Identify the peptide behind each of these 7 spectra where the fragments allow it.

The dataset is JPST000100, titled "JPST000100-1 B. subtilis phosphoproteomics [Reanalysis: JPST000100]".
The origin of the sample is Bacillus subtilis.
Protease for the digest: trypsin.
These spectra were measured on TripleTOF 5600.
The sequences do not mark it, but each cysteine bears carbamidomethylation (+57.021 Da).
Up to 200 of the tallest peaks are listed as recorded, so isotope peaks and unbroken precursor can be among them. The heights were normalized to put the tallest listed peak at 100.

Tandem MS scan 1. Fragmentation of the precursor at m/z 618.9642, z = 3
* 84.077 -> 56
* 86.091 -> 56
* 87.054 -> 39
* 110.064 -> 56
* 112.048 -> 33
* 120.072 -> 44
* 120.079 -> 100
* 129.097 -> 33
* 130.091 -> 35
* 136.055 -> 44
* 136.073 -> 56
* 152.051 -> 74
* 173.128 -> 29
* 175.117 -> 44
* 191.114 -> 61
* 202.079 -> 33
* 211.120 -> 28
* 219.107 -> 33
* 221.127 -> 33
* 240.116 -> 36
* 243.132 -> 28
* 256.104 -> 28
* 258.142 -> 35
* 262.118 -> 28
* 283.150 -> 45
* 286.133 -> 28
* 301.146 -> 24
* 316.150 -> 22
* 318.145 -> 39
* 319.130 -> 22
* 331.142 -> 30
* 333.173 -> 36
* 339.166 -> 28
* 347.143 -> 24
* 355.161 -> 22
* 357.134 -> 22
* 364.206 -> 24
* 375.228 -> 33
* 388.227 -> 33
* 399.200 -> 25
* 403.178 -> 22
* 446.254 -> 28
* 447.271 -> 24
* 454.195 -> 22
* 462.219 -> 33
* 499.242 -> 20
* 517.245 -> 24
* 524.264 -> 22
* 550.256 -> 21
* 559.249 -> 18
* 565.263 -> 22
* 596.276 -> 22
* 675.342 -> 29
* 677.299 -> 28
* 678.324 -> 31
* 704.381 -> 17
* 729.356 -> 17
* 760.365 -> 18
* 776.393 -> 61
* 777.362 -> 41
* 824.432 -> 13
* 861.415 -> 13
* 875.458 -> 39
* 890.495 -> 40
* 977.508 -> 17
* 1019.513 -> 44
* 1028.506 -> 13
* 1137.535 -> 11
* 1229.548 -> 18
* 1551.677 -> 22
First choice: NSVDTFNTTVTNDLGEK (prob. 0.90)
Formula: C77H123N21O32
Error: +3.5 ppm
Share of listed intensity explained: 20%
Cleavages seen: 7 of 16
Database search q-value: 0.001
Protein's organism: Bacillus subtilis
What each peak is: {"87.05": "a1", "120.08": "imm(F)", "202.08": "b2", "258.14": "y2-H2O", "301.15": "b3", "316.15": "y3-NH3", "333.17": "y3", "446.25": "y4", "675.34": "y6", "776.39": "y7", "875.46": "y8"}

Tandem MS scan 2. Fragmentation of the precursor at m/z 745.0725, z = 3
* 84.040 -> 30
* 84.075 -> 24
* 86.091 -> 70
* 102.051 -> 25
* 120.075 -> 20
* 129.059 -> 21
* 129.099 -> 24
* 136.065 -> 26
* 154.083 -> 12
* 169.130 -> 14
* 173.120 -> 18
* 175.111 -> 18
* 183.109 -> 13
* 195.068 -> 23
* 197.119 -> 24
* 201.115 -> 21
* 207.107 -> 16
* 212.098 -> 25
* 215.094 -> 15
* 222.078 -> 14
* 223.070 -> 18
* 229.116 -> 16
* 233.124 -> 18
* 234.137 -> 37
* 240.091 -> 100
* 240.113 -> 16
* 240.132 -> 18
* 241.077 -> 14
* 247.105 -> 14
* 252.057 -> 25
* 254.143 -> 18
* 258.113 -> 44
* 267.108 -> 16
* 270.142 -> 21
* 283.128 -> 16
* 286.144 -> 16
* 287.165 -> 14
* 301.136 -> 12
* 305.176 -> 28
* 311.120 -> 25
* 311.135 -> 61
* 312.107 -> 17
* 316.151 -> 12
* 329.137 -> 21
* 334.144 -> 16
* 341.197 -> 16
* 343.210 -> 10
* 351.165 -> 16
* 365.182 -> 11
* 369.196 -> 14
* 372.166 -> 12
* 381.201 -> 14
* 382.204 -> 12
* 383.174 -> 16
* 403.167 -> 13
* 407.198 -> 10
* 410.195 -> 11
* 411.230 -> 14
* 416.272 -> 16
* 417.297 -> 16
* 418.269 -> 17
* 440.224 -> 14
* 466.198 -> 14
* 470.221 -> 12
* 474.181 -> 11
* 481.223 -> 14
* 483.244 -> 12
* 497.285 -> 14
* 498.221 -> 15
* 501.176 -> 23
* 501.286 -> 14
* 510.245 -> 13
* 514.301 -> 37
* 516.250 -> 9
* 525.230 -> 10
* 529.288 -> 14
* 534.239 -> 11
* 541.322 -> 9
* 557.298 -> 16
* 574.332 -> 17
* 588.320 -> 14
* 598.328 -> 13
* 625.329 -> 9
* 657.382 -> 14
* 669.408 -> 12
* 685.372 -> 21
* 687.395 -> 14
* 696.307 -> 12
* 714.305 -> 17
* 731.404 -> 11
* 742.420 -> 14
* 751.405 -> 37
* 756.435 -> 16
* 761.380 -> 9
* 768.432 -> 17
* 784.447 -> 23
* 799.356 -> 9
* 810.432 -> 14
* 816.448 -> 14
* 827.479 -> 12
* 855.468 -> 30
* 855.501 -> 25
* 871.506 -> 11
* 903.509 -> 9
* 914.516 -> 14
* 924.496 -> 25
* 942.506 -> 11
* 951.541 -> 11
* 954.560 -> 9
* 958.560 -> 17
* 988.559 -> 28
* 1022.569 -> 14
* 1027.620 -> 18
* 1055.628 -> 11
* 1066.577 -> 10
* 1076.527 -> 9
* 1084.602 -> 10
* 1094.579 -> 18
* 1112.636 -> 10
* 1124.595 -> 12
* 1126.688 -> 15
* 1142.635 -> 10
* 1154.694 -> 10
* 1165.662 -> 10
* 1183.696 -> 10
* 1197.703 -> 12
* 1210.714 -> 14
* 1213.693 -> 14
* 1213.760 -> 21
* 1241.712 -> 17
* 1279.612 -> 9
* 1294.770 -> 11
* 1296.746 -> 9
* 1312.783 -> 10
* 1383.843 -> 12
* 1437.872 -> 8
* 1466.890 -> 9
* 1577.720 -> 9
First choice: EQAVSALREQVASLSVM[Oxidation]IASK (prob. 0.90)
Formula: C94H165N27O33S
Error: +7.7 ppm
Share of listed intensity explained: 16%
Cleavages seen: 9 of 20
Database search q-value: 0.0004
Protein's organism: Bacillus subtilis
What each peak is: {"258.11": "b2", "305.18": "y3", "311.14": "b3-H2O", "418.27": "y4", "498.22": "b5-NH3", "685.37": "b13++", "751.41": "y7", "827.48": "a8", "855.47": "b8", "871.51": "y17-CH4SO++", "903.51": "y17++", "951.54": "y9", "958.56": "y10-CH4SO", "988.56": "y19++", "1022.57": "y10", "1094.58": "b10-H2O"}

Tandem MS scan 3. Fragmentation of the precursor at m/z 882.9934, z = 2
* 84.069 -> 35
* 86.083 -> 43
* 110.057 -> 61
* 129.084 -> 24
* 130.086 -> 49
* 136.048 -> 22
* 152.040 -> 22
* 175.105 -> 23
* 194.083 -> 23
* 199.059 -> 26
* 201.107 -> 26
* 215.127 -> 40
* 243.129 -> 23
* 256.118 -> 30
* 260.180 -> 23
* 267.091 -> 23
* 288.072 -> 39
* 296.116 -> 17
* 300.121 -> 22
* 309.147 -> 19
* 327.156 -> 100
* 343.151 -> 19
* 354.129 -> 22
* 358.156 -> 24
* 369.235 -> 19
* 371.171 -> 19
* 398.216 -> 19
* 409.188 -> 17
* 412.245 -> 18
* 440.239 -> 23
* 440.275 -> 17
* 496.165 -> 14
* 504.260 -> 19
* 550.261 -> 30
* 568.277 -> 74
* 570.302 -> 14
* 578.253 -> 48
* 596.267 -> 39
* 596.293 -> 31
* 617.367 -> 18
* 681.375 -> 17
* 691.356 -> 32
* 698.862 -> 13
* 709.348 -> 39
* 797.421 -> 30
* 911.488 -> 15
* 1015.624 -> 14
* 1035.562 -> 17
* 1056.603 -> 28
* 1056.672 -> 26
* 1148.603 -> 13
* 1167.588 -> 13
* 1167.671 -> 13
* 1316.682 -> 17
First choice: EISEHIPSAALIEDIK (prob. 0.90)
Formula: C78H129N19O27
Error: +23.6 ppm
Share of listed intensity explained: 16%
Cleavages seen: 4 of 15
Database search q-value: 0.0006
Protein's organism: Bacillus subtilis
What each peak is: {"130.09": "y1-NH3", "504.26": "y4", "578.25": "b5-H2O", "596.27": "b5", "709.35": "b6", "1056.60": "y10", "1148.60": "b11"}

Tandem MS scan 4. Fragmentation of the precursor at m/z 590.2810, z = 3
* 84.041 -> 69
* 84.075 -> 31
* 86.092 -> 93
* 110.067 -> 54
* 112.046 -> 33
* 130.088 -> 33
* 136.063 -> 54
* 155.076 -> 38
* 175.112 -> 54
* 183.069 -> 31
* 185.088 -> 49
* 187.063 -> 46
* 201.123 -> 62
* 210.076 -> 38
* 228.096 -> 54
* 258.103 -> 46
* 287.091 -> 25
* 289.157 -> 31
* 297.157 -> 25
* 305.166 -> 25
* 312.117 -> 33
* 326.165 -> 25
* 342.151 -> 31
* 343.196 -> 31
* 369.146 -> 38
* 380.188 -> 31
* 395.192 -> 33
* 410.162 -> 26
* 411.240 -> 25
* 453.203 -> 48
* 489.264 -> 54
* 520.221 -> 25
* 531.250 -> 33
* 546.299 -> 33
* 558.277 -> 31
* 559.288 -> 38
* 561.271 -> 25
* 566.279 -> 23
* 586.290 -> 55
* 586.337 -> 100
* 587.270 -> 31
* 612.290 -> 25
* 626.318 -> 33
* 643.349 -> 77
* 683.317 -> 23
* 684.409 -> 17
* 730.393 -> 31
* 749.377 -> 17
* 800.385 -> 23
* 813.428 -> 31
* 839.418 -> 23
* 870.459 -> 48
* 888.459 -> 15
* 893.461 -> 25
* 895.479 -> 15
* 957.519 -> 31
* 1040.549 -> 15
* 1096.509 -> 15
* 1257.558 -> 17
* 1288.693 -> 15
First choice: EAEGLLT[Phospho]SGTSGPSINR (prob. 0.30) / EAEGLLTS[Phospho]GTSGPSINR (prob. 0.30) / EAEGLLTSGT[Phospho]SGPSINR (prob. 0.25)
The site of the modification is ambiguous.
Protein's organism: Bacillus subtilis
What each peak is, assuming the first: {"289.16": "y2", "312.12": "b3-H2O", "369.15": "b4-H2O", "586.34": "y5", "626.32": "y6-NH3", "643.35": "y6", "683.32": "y13-NH3++", "730.39": "y7", "813.43": "y8-H2O", "870.46": "y9-H2O", "888.46": "y9"}

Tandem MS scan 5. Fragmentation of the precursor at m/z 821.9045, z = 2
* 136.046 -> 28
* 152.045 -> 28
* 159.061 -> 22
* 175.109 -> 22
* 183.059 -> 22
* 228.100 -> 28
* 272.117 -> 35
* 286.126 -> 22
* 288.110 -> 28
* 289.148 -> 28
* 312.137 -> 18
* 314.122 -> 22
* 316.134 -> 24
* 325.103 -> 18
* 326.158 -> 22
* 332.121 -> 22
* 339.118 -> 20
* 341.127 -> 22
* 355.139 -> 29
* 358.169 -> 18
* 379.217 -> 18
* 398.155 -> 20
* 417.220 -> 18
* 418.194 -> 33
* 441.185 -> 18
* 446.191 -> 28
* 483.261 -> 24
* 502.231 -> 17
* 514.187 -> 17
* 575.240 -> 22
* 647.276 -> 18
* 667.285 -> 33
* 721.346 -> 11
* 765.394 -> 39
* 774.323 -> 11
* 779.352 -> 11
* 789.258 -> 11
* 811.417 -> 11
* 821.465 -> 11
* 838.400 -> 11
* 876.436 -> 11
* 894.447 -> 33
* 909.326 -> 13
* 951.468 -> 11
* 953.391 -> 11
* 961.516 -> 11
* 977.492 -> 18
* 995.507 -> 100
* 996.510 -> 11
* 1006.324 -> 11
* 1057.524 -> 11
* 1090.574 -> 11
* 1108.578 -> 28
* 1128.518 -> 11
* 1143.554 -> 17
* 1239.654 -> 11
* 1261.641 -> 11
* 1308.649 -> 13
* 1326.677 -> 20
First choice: ASGTSMITETVFENR (prob. 0.60)
What each peak is: {"765.39": "y6", "876.44": "y7-H2O", "894.45": "y7", "1090.57": "y9-H2O", "1108.58": "y9", "1308.65": "y11-H2O"}

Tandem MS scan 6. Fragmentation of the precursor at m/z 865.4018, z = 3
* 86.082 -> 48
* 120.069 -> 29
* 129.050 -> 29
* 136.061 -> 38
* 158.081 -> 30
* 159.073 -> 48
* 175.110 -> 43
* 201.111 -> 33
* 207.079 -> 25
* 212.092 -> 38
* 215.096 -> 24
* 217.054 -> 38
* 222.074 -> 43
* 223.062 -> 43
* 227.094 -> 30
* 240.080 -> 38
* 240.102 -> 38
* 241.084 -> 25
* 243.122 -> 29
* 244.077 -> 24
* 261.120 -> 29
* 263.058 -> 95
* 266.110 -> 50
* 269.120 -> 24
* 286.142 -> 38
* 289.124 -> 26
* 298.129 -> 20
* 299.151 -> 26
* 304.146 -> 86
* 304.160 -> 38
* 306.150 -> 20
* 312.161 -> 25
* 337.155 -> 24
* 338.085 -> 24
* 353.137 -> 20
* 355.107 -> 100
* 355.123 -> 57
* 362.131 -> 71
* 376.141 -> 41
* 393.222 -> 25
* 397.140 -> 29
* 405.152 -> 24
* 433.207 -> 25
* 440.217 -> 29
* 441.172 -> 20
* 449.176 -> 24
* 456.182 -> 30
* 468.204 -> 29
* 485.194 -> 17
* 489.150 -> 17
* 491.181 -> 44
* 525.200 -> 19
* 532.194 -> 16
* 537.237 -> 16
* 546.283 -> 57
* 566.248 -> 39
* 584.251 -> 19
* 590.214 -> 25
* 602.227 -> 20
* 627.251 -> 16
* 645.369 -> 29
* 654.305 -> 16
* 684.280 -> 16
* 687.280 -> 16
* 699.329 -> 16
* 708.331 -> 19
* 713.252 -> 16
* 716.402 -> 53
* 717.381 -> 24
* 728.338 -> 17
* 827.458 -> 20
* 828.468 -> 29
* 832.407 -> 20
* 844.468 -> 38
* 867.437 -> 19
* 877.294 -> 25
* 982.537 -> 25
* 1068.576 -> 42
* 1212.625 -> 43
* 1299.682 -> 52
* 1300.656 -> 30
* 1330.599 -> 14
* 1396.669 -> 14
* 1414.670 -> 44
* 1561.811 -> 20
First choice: EQDIM[Oxidation]DVWFDSGSSHQAVLEER (prob. 0.90)
Formula: C110H164N30O41S
Error: +17.1 ppm
Share of listed intensity explained: 18%
Cleavages seen: 8 of 21
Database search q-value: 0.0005
Protein's organism: Bacillus subtilis
What each peak is: {"240.10": "b2-H2O", "304.16": "y2", "355.12": "b3-H2O", "433.21": "y3", "468.20": "b4-H2O", "546.28": "y4", "645.37": "y5", "699.33": "y13-NH3++", "716.40": "y6", "844.47": "y7", "1212.63": "y11", "1396.67": "y13-H2O", "1414.67": "y13"}

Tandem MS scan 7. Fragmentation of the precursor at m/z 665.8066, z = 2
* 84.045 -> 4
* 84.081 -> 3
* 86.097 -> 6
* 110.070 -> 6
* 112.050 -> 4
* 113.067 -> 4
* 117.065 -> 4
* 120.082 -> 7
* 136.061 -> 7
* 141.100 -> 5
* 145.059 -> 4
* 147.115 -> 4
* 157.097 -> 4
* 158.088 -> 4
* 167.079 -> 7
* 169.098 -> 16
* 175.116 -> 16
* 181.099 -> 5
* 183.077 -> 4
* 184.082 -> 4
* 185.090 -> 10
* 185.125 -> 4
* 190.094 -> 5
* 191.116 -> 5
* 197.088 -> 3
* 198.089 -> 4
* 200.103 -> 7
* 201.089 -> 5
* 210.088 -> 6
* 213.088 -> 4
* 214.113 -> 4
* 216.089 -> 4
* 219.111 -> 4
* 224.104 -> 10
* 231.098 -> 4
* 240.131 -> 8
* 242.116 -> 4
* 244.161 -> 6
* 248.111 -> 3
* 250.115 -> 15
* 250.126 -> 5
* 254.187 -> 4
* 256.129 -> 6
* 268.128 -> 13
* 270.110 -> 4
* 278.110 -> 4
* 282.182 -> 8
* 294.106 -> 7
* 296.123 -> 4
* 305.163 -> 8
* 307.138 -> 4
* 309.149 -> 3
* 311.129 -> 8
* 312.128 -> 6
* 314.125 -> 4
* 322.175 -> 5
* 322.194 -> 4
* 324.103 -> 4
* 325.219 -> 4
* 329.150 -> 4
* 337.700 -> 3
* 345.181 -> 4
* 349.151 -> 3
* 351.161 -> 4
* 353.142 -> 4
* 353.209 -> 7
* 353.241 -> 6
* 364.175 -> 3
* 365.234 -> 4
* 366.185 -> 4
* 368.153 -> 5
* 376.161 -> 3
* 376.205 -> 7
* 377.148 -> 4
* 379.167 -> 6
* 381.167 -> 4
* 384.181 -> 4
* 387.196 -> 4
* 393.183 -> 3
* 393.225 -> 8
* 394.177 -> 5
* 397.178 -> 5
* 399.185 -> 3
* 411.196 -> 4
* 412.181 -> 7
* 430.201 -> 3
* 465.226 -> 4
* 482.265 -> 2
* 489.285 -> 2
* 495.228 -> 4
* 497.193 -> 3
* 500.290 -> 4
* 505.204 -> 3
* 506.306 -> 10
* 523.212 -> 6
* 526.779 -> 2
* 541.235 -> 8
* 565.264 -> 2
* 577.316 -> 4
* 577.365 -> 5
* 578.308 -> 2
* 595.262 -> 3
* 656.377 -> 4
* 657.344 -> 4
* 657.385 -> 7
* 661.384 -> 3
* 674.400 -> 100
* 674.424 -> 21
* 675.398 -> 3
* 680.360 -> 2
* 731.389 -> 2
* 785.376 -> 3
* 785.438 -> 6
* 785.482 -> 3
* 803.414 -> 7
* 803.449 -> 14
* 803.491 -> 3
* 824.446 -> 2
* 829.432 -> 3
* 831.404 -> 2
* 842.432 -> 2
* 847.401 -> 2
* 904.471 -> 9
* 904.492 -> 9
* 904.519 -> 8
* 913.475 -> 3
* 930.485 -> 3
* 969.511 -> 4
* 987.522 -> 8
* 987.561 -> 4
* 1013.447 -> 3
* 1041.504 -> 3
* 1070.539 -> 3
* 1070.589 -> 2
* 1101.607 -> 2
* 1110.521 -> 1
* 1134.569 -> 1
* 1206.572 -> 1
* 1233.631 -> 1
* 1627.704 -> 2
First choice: SGTT[Phospho]TEPAIAFR (prob. 0.70) / SGT[Phospho]TTEPAIAFR (prob. 0.25)
The site of the modification is ambiguous.
Protein's organism: Bacillus subtilis
What each peak is, assuming the first: {"84.05": "imm(E-H2O)", "86.10": "imm(L/I)", "117.07": "a2", "120.08": "imm(F)", "145.06": "b2", "175.12": "y1", "282.18": "internal PAI", "305.16": "y2-NH3", "322.19": "y2", "329.15": "b4-H3PO4", "337.70": "y6++", "376.21": "y3-NH3", "393.23": "y3", "399.19": "internal TEPA", "430.20": "b5-H3PO4", "489.29": "y4-NH3", "500.29": "internal PAIAF", "506.31": "y4", "657.39": "y6-NH3", "674.40": "y6", "675.40": "y6 iso1", "785.44": "y7-H2O", "803.45": "y7", "904.49": "y8", "987.52": "y9-H3PO4"}